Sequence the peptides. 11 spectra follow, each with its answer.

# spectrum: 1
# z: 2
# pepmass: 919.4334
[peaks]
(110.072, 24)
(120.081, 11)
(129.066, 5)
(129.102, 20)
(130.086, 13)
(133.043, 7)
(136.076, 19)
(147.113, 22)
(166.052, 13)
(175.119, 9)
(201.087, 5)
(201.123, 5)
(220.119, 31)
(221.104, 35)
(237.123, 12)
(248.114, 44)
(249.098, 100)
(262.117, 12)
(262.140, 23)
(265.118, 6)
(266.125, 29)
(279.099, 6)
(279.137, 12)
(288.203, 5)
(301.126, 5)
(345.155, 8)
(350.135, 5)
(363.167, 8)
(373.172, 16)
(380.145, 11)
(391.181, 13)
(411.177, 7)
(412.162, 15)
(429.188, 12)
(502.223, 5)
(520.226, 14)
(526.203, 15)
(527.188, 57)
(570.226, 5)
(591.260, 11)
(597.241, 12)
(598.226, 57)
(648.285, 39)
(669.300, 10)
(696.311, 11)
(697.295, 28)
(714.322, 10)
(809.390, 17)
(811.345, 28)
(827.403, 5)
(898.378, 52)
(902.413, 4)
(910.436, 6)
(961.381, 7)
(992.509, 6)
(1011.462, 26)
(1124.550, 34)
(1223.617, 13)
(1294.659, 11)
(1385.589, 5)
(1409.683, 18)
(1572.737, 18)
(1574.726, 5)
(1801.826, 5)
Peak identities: 249.098 = b(2)-NH3, 598.226 = b(5)-NH3, 527.188 = b(4)-NH3, 898.378 = y(8), 248.114 = b(2)-H2O, 648.285 = y(6), 1124.550 = y(10), 266.125 = b(2), 697.295 = b(6)-NH3, 811.345 = y(7), 1011.462 = y(9), 110.072 = Imm-H, 262.140 = y(2), 147.113 = y(1), 129.102 = y(1)-H2O, 136.076 = Imm-Y, 1409.683 = y(13), 1572.737 = y(14), 809.390 = b(7)-H2O, 373.172 = y(3)-H2O, 412.162 = b(3)-NH3, 526.203 = b(4)-H2O, 520.226 = y(4), 391.181 = y(3), 1223.617 = y(11), 130.086 = y(1)-NH3, 429.188 = b(3), 597.241 = b(5)-H2O, 591.260 = y(5), 696.311 = b(6)-H2O, 1294.659 = y(12), 714.322 = b(6), 411.177 = b(3)-H2O, 910.436 = precursor-H2O(2+), 279.099 = int(YD), 350.135 = int(YDA), 129.066 = int(GA), 827.403 = b(7), 201.123 = int(LS), 201.087 = int(AE)
Top hit: QHYDAVLLSYGAEEDK
Probability correct: 99%
Modifications: none; Intensity explained: 79%; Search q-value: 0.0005

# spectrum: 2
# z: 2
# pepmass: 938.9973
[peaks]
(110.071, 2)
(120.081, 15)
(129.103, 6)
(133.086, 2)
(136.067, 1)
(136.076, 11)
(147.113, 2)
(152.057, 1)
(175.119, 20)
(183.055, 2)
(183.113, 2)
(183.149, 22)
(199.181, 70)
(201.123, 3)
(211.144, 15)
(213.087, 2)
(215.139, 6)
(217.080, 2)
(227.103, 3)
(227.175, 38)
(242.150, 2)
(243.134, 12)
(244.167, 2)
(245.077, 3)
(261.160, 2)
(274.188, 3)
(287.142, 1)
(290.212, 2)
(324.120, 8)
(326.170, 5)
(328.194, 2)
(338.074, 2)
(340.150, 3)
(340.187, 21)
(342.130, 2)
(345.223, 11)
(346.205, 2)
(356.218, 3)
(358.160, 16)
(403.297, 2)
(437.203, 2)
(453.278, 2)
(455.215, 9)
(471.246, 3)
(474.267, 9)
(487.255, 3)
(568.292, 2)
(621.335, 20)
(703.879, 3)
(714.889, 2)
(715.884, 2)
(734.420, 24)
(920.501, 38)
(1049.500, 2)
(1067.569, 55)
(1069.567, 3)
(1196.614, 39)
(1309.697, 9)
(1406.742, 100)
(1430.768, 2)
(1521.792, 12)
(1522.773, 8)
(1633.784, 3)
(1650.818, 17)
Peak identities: 1406.742 = y(11), 199.181 = a(2), 1067.569 = y(8), 1196.614 = y(9), 920.501 = y(7), 227.175 = b(2), 734.420 = y(6), 183.149 = int(PL-CO), 340.187 = int(PLE), 621.335 = y(5), 175.119 = y(1), 1650.818 = y(13), 358.160 = int(LED), 211.144 = int(PL), 120.081 = Imm-F, 243.134 = int(LE), 345.223 = y(3), 455.215 = int(LEDP), 474.267 = y(4), 1309.697 = y(10), 324.120 = int(EDP-H2O), 215.139 = int(LE-CO), 326.170 = int(DPL), 487.255 = int(PLEF), 245.077 = int(ED), 274.188 = y(2), 340.150 = int(LED-H2O), 1633.784 = y(13)-NH3, 471.246 = b(4), 703.879 = y(11)(2+), 356.218 = b(3), 213.087 = int(DP), 568.292 = b(5), 261.160 = int(LF), 342.130 = int(EDP), 328.194 = y(3)-NH3, 217.080 = int(ED-CO)
Top hit: ILEDPLEFWLFEAVR
Probability correct: 99%
Modifications: none; Intensity explained: 88%; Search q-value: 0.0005

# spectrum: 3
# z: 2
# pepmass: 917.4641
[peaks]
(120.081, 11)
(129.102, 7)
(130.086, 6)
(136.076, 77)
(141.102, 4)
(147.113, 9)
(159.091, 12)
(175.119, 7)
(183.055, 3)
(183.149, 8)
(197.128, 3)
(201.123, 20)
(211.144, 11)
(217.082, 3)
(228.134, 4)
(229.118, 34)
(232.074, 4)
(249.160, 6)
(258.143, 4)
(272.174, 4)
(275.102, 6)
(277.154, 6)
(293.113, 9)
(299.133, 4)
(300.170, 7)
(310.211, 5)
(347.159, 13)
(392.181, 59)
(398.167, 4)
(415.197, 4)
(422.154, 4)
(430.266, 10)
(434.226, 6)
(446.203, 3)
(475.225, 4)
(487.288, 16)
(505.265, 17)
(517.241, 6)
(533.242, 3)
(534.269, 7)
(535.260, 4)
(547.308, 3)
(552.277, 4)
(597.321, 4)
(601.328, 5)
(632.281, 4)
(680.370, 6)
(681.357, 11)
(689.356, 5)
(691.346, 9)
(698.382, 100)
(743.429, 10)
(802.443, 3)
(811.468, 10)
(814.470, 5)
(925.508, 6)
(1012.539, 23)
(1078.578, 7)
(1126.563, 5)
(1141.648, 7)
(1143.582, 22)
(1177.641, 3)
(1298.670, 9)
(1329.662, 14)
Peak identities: 698.382 = y(7), 136.076 = Imm-Y, 392.181 = b(3), 229.118 = b(2), 1012.539 = y(10), 1143.582 = y(11), 201.123 = a(2), 505.265 = b(4), 487.288 = y(5), 1329.662 = y(12), 159.091 = Imm-W, 211.144 = int(IP), 681.357 = y(7)-NH3, 430.266 = y(4), 811.468 = y(8), 147.113 = y(1), 691.346 = b(5), 183.149 = int(IP-CO), 300.170 = int(LW), 129.102 = y(1)-H2O, 249.160 = int(LY-CO), 277.154 = int(LY), 130.086 = y(1)-NH3, 680.370 = y(7)-H2O, 925.508 = y(9), 1126.563 = y(11)-NH3, 601.328 = y(6), 228.134 = int(NI), 552.277 = int(PNGPSV), 272.174 = int(LW-CO), 446.203 = int(MSNI)
Top hit: DLYLWMSNIPNGPSVK
Probability correct: 99%
Modifications: none; Intensity explained: 74%; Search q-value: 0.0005

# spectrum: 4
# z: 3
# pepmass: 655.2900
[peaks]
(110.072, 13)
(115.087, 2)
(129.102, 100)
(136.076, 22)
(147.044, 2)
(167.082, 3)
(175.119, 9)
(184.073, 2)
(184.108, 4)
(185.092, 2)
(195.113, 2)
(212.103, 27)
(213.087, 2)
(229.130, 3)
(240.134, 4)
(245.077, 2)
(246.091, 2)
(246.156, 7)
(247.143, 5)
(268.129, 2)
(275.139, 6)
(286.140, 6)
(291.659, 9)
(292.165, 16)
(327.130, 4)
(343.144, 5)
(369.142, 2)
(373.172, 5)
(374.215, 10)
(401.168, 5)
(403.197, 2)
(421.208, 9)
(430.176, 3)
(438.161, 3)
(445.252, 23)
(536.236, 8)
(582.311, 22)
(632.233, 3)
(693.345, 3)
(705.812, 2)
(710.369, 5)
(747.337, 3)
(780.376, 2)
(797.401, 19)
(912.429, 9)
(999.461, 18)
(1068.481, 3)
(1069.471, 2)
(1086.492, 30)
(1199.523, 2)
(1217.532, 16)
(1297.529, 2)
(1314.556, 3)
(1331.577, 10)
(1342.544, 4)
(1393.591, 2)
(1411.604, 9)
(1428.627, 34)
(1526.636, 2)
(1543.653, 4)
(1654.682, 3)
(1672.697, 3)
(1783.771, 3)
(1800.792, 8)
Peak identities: 1428.627 = y(13), 1086.492 = y(10), 212.103 = int(PN), 445.252 = y(4), 582.311 = y(5), 136.076 = Imm-Y, 797.401 = y(7), 999.461 = y(9), 1217.532 = y(11), 292.165 = b(2), 110.072 = Imm-H, 374.215 = y(3), 1331.577 = y(12), 1411.604 = y(13)-NH3, 175.119 = y(1), 291.659 = y(5)(2+), 421.208 = b(3), 912.429 = y(8), 1800.792 = y(16), 536.236 = b(4), 246.156 = y(2), 275.139 = b(2)-NH3, 343.144 = int(PNM), 373.172 = int(KED), 710.369 = y(6), 327.130 = int(DPN), 1543.653 = y(14), 184.108 = int(PN-CO), 747.337 = b(6), 693.345 = y(6)-NH3, 1654.682 = y(15)-H2O, 430.176 = int(PNMS), 1314.556 = y(12)-NH3, 1068.481 = y(10)-H2O, 632.233 = int(PNMSSD), 1672.697 = y(15), 1783.771 = y(16)-NH3, 229.130 = y(2)-NH3, 213.087 = int(DP), 1069.471 = y(10)-NH3, 705.812 = y(13)-H2O(2+), 403.197 = b(3)-H2O, 780.376 = y(7)-NH3, 185.092 = int(DP-CO), 245.077 = int(ED), 1526.636 = y(14)-NH3, 246.091 = int(NM), 1199.523 = y(11)-H2O
Top hit: YKEDPNMSSDSQHAQAR
Probability correct: 99%
Modifications: none; Intensity explained: 74%; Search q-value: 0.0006

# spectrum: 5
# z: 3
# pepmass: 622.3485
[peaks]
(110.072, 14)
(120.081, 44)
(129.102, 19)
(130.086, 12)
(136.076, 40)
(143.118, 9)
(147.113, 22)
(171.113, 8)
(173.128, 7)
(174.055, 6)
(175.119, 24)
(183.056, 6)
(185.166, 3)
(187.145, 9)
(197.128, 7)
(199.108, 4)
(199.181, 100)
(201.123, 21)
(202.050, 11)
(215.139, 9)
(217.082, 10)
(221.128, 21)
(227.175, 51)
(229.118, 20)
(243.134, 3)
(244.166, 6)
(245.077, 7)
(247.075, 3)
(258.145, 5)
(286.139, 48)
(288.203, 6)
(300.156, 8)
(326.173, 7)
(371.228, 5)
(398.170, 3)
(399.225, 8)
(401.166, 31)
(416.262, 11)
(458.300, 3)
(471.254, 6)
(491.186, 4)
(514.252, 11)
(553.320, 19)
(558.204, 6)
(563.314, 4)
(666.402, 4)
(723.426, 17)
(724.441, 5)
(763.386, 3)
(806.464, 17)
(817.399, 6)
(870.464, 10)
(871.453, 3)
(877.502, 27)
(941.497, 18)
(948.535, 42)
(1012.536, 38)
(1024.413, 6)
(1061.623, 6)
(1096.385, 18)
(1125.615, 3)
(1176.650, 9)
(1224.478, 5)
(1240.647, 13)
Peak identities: 199.181 = a(2), 227.175 = b(2), 286.139 = int(IDG), 948.535 = y(9)-CH4SO, 1012.536 = y(9), 401.166 = int(DGLD), 877.502 = y(8)-CH4SO, 175.119 = y(1), 553.320 = y(4), 941.497 = y(8), 723.426 = y(6), 806.464 = y(7)-CH4SO, 110.072 = Imm-H, 1240.647 = y(11), 416.262 = y(3), 870.464 = y(7), 1176.650 = y(11)-CH4SO, 300.156 = int(DIA), 399.225 = int(LIDG), 288.203 = y(2), 1061.623 = y(10)-CH4SO, 471.254 = y(8)(2+), 666.402 = y(5), 563.314 = y(10)(2+), 763.386 = y(14)(2+), 1125.615 = y(10)
Top hit: ILIDGLDIAAM(ox)GLHQLR
Probability correct: 99%
Modifications: oxidation on M11; Intensity explained: 58%; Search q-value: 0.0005

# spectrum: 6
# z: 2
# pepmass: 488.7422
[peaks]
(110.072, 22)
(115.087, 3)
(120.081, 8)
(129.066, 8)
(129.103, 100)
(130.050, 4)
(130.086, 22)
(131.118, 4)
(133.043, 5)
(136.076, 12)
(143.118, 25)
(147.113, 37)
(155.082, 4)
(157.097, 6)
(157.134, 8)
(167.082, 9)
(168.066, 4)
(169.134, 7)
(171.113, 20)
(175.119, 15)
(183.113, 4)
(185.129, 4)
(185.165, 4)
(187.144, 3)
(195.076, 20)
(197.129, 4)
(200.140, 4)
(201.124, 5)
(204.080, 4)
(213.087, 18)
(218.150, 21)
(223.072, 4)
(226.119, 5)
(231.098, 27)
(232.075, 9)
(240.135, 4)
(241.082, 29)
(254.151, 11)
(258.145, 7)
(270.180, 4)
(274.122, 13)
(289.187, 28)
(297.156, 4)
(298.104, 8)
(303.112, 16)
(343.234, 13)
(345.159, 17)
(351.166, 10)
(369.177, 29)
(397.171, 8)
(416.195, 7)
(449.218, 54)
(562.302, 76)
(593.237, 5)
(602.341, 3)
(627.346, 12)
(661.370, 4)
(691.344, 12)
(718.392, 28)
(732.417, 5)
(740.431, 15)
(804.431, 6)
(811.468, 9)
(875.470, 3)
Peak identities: 129.103 = y(1)-H2O, 562.302 = y(5), 449.218 = y(4), 147.113 = y(1), 241.082 = b(2)-H2O, 289.187 = y(3), 718.392 = y(7), 231.098 = a(2), 130.086 = y(1)-NH3, 218.150 = y(2), 345.159 = int(IC(cam)A), 303.112 = int(C(cam)AA), 397.171 = b(4)-H2O, 298.104 = b(3)-H2O, 416.195 = int(IC(cam)AA), 133.043 = Imm-C(cam), 201.124 = y(2)-NH3, 270.180 = int(GVI), 200.140 = y(2)-H2O, 661.370 = y(6)
Top hit: EEGVIC(cam)AAK
Probability correct: 99%
Modifications: carbamidomethylation on C6; Intensity explained: 56%; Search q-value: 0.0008

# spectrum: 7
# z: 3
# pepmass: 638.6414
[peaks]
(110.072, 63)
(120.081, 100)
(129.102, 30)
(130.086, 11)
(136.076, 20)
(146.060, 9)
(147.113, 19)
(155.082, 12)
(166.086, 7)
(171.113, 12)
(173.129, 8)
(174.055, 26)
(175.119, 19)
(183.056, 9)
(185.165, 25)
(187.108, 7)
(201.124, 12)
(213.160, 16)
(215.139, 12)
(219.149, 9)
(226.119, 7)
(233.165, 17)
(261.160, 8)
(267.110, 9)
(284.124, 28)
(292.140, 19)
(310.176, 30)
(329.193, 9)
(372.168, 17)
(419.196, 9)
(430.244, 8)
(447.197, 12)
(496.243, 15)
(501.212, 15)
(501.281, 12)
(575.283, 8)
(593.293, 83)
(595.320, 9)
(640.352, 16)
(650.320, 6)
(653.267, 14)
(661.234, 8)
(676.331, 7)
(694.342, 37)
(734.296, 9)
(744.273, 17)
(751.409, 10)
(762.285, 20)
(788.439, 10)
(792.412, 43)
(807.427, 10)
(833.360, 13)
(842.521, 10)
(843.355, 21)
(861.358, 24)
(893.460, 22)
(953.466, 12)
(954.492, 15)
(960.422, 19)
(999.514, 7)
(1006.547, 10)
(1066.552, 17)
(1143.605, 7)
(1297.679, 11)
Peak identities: 120.081 = Imm-F, 593.293 = y(5), 110.072 = Imm-H, 694.342 = y(6), 129.102 = y(1)-H2O, 310.176 = y(2), 284.124 = int(PGE), 861.358 = b(7), 843.355 = b(7)-H2O, 136.076 = Imm-Y, 762.285 = b(6), 147.113 = y(1), 960.422 = b(8), 233.165 = int(FL-CO), 372.168 = b(3), 744.273 = b(6)-H2O, 954.492 = y(8), 501.212 = b(4), 496.243 = y(4), 833.360 = a(7), 215.139 = int(LT), 155.082 = int(PG), 201.124 = int(TV), 130.086 = y(1)-NH3, 807.427 = y(7), 734.296 = a(6), 267.110 = int(HE), 661.234 = b(5), 261.160 = int(FL), 173.129 = int(TV-CO), 575.283 = y(5)-H2O, 676.331 = y(6)-H2O
Top hit: AYHEC(cam)TVVFLTPGEYK
Probability correct: 99%
Modifications: carbamidomethylation on C5; Intensity explained: 63%; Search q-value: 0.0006

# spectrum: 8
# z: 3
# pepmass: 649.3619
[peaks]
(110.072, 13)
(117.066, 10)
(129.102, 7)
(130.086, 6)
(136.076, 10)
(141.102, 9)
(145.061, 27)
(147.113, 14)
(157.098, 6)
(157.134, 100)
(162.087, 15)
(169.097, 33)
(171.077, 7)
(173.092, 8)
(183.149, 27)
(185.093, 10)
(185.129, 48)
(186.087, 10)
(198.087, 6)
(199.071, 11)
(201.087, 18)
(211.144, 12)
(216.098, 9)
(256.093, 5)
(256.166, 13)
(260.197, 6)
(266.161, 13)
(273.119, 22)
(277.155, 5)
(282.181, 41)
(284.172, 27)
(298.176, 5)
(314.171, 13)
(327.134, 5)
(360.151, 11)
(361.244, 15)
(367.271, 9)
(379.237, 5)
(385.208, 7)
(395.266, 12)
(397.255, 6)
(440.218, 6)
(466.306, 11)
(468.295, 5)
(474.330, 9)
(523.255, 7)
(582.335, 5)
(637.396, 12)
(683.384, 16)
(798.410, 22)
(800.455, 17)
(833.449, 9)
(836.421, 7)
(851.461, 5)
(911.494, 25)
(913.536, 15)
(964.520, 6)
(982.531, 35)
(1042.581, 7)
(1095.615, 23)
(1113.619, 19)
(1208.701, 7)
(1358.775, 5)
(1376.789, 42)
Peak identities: 1376.789 = y(13), 282.181 = int(IPA), 982.531 = y(9), 145.061 = b(2), 284.172 = y(2), 911.494 = y(8), 1095.615 = y(10), 273.119 = b(3), 798.410 = y(7), 683.384 = y(6), 147.113 = y(1), 110.072 = Imm-H, 266.161 = y(2)-H2O, 395.266 = int(IPAL), 360.151 = b(4), 466.306 = int(PALLA), 117.066 = a(2), 833.449 = b(9)-H2O, 129.102 = y(1)-H2O, 1208.701 = y(11), 130.086 = y(1)-NH3, 964.520 = y(9)-H2O, 397.255 = y(3), 298.176 = int(SPI), 256.093 = b(3)-NH3, 468.295 = y(4), 851.461 = b(9), 1358.775 = y(13)-H2O, 582.335 = y(5), 379.237 = int(PIPA)
Top hit: SGQSPIPALLALDTNALHK
Probability correct: 99%
Modifications: none; Intensity explained: 46%; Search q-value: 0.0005

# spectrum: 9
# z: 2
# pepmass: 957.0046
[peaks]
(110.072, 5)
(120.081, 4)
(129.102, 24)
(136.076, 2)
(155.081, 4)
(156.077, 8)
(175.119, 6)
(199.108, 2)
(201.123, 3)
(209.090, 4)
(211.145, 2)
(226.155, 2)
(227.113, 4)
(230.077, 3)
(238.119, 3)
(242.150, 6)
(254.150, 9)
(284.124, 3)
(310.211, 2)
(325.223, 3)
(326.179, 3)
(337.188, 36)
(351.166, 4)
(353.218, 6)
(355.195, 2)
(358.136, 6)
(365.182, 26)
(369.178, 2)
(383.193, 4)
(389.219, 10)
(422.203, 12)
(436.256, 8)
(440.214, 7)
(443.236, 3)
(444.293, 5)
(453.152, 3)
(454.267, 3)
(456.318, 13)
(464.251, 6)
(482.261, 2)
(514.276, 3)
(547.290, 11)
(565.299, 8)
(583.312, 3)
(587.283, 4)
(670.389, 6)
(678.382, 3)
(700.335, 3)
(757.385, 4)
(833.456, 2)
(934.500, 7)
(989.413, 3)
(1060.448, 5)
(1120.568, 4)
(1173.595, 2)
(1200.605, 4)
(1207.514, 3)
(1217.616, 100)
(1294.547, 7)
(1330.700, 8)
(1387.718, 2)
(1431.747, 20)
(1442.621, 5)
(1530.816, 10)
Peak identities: 1217.616 = y(11), 365.182 = b(4)-H2O, 1431.747 = y(13), 1530.816 = y(14), 254.150 = int(PGV), 565.299 = b(6)-H2O, 1330.700 = y(12), 934.500 = y(8), 353.218 = int(PGVV), 464.251 = b(5)-H2O, 670.389 = y(6), 175.119 = y(1), 444.293 = y(4), 155.081 = int(PG), 209.090 = b(2)-H2O, 1120.568 = y(10), 383.193 = b(4), 201.123 = int(VT), 284.124 = b(3), 678.382 = b(7)-H2O, 454.267 = a(5), 583.312 = b(6), 136.076 = Imm-Y, 355.195 = a(4), 211.145 = int(IP), 199.108 = a(2), 482.261 = b(5), 833.456 = y(7)
Top hit: EPGVVTIPGETYPEVGLR
Probability correct: 99%
Modifications: none; Intensity explained: 53%; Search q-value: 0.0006

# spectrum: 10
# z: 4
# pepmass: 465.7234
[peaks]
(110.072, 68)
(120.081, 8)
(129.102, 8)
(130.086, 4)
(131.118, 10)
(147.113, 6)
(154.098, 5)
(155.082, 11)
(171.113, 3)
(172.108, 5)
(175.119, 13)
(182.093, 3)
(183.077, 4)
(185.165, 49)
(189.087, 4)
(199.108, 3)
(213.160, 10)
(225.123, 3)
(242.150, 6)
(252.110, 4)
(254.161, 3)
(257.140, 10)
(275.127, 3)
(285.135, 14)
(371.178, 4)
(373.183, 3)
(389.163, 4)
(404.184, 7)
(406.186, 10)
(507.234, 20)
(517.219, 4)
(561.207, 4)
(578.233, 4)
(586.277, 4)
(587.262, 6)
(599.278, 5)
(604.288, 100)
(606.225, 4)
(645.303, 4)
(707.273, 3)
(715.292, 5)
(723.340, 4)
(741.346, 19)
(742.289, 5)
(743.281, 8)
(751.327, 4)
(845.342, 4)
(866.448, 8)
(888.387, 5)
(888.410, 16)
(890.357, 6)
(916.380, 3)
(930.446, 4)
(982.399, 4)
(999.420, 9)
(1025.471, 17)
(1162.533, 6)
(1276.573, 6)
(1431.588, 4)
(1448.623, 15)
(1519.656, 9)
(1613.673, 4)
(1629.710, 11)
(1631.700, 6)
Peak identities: 604.288 = y(5), 110.072 = Imm-H, 185.165 = a(2), 507.234 = y(4), 741.346 = y(6), 1025.471 = y(8), 888.410 = y(7), 1448.623 = y(12), 285.135 = int(HF), 175.119 = y(1), 1629.710 = y(14)-H2O, 406.186 = y(3), 257.140 = int(HF-CO), 213.160 = b(2), 1519.656 = y(13), 120.081 = Imm-F, 1162.533 = y(9), 1276.573 = y(10), 242.150 = int(LQ), 587.262 = y(5)-NH3, 586.277 = y(5)-H2O, 371.178 = y(6)(2+), 389.163 = y(3)-NH3, 1431.588 = y(12)-NH3, 751.327 = y(13)-H2O(2+), 252.110 = int(NH), 723.340 = y(6)-H2O, 171.113 = int(PT-CO), 275.127 = int(HH), 199.108 = int(PT)
Top hit: VLQAGDNHHFHPTC(cam)AR
Probability correct: 99%
Modifications: carbamidomethylation on C14; Intensity explained: 72%; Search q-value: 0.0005

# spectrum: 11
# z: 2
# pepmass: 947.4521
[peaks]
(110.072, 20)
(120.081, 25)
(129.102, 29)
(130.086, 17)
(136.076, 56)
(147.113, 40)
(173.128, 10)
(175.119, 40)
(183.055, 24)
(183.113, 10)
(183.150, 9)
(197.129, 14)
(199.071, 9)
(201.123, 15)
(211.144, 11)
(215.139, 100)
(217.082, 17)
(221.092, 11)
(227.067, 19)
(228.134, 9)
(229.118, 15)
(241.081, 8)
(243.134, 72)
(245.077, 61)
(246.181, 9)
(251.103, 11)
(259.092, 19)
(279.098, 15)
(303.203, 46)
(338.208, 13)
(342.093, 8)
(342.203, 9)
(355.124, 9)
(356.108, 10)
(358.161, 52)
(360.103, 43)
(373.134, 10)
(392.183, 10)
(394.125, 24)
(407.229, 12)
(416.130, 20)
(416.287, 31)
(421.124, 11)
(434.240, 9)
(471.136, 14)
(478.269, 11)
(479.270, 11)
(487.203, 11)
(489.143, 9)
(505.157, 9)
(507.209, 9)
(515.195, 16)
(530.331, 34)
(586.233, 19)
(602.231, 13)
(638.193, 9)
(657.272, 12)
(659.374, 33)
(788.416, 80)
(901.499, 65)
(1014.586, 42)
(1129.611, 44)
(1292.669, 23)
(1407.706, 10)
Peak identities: 215.139 = a(2), 788.416 = y(7), 243.134 = b(2), 901.499 = y(8), 245.077 = int(ED), 136.076 = Imm-Y, 358.161 = b(3), 303.203 = y(3), 1129.611 = y(10), 360.103 = int(DED), 1014.586 = y(9), 147.113 = y(1), 530.331 = y(5), 659.374 = y(6), 416.287 = y(4), 129.102 = y(1)-H2O, 394.125 = int(DYD), 1292.669 = y(11), 227.067 = int(ED-H2O), 259.092 = int(EE), 217.082 = int(ED-CO), 130.086 = y(1)-NH3, 229.118 = int(DL), 279.098 = int(DY), 201.123 = int(DL-CO), 602.231 = b(5), 487.203 = b(4), 251.103 = int(DY-CO), 392.183 = int(YDL), 373.134 = int(EEN), 1407.706 = y(12), 342.203 = int(DLI), 489.143 = int(EDED), 246.181 = y(2), 355.124 = int(EEN-H2O), 507.209 = int(DYDL), 228.134 = int(NL), 241.081 = int(EE-H2O), 342.093 = int(DED-H2O)
Top hit: LEDEDYDLIEENLGVK
Probability correct: 99%
Modifications: none; Intensity explained: 76%; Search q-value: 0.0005

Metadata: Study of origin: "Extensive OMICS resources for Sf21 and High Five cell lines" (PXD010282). Species in the dataset: Spodoptera frugiperda and Trichoplusia ni. For digestion, trypsin was used. Charge deconvolution was applied to those fragments whose charge was readable.